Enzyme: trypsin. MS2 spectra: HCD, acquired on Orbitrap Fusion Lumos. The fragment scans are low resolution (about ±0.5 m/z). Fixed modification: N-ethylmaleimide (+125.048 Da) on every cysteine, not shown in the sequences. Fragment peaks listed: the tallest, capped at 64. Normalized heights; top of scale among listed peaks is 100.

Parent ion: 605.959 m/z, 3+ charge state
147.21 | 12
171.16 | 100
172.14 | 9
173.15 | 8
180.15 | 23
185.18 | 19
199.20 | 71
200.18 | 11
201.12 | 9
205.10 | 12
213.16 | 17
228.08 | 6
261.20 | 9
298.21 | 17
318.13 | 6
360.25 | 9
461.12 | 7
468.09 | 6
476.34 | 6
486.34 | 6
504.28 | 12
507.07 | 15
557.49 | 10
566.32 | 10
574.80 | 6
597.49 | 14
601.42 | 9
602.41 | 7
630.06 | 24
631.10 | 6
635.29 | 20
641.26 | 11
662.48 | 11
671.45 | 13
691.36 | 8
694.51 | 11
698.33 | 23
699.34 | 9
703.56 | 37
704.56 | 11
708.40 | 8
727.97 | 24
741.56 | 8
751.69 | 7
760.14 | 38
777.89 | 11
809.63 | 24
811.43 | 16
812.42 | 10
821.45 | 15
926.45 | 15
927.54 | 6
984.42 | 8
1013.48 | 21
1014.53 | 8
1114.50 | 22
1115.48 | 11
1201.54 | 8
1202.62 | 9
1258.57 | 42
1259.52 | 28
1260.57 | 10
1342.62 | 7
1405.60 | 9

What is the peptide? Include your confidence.
VVVLM[Oxidation]GSTSDLGHCEK
How sure: 99%

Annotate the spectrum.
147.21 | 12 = y1
171.16 | 100 = a2
172.14 | 9 = unknown
173.15 | 8 = unknown
180.15 | 23 = unknown
185.18 | 19 = unknown
199.20 | 71 = b2
200.18 | 11 = unknown
201.12 | 9 = unknown
205.10 | 12 = unknown
213.16 | 17 = unknown
228.08 | 6 = unknown
261.20 | 9 = unknown
298.21 | 17 = b3
318.13 | 6 = unknown
360.25 | 9 = unknown
461.12 | 7 = unknown
468.09 | 6 = unknown
476.34 | 6 = unknown
486.34 | 6 = y3-H2O
504.28 | 12 = y3
507.07 | 15 = y13(3+) or y8(2+)
557.49 | 10 = unknown
566.32 | 10 = unknown
574.80 | 6 = unknown
597.49 | 14 = unknown
601.42 | 9 = y10(2+)
602.41 | 7 = unknown
630.06 | 24 = y11(2+)
631.10 | 6 = unknown
635.29 | 20 = unknown
641.26 | 11 = y4
662.48 | 11 = unknown
671.45 | 13 = unknown
691.36 | 8 = unknown
694.51 | 11 = y12-H2O(2+)
698.33 | 23 = y5
699.34 | 9 = y5+i
703.56 | 37 = y12(2+)
704.56 | 11 = unknown
708.40 | 8 = unknown
727.97 | 24 = unknown
741.56 | 8 = unknown
751.69 | 7 = unknown
760.14 | 38 = y13(2+)
777.89 | 11 = unknown
809.63 | 24 = y14(2+)
811.43 | 16 = y6
812.42 | 10 = y6+i
821.45 | 15 = unknown
926.45 | 15 = y7
927.54 | 6 = y7+i
984.42 | 8 = unknown
1013.48 | 21 = y8
1014.53 | 8 = y8+i
1114.50 | 22 = y9
1115.48 | 11 = y9+i
1201.54 | 8 = y10
1202.62 | 9 = unknown
1258.57 | 42 = y11
1259.52 | 28 = y11+i
1260.57 | 10 = unknown
1342.62 | 7 = unknown
1405.60 | 9 = y12

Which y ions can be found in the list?
y1, y3, y4, y5, y6, y7, y8, y9, y10, y11, y12, y13 and y14.

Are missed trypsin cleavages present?
It has none.

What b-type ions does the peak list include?
b2 and b3.